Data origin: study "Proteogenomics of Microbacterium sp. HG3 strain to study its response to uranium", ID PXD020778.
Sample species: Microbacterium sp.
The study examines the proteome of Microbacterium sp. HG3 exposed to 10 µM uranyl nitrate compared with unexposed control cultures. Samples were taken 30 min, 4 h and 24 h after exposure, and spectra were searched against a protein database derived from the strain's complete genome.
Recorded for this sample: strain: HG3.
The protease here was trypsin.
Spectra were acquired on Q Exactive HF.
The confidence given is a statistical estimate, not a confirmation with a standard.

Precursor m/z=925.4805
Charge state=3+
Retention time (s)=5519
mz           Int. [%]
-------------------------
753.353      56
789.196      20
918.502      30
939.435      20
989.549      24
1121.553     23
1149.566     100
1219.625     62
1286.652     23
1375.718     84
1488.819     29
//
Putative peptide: [-17.0265]-QLAERGDWPLHLGVTEAGPAFQGTIK
ID confidence: 0.90
Modifications: cyclisation to pyroglutamate on the N-terminus
Formula: C126H192N34O37
Precursor mass error: +0.3 ppm
Intensity explained: 91%
Neutral mass: 2773.420 Da
Marked peaks: 753.353 -> b7; 918.502 -> y9; 939.435 -> b8; 989.549 -> y10; 1149.566 -> b10; 1219.625 -> y12; 1286.652 -> b11; 1375.718 -> y14; 1488.819 -> y15